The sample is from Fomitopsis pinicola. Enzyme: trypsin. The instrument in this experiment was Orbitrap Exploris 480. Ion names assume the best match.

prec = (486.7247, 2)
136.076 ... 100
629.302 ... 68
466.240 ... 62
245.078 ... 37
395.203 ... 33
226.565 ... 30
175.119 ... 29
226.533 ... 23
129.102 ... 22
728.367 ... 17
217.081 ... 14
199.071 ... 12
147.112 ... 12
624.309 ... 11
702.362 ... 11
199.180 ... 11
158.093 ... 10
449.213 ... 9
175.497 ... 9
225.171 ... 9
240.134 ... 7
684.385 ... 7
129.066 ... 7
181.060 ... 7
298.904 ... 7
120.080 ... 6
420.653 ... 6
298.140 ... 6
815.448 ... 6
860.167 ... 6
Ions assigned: [(129.066, "AG internal"), (136.076, "Y immonium"), (158.093, "y1-NH3"), (175.119, "y1"), (217.081, "a2"), (245.078, "b2"), (395.203, "y3"), (449.213, "y4-NH3"), (466.240, "y4"), (629.302, "y5"), (728.367, "y6")]
Possible peptides:
1. EDVYAGYR (confidence 99%)
Chemical formula: C43H61N11O15 | Precursor error: -0.0 ppm | Share of listed intensity explained: 65% | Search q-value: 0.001 | Observed mass: 971.435 Da | Stretches of unproven order: E1-D2, G6-Y7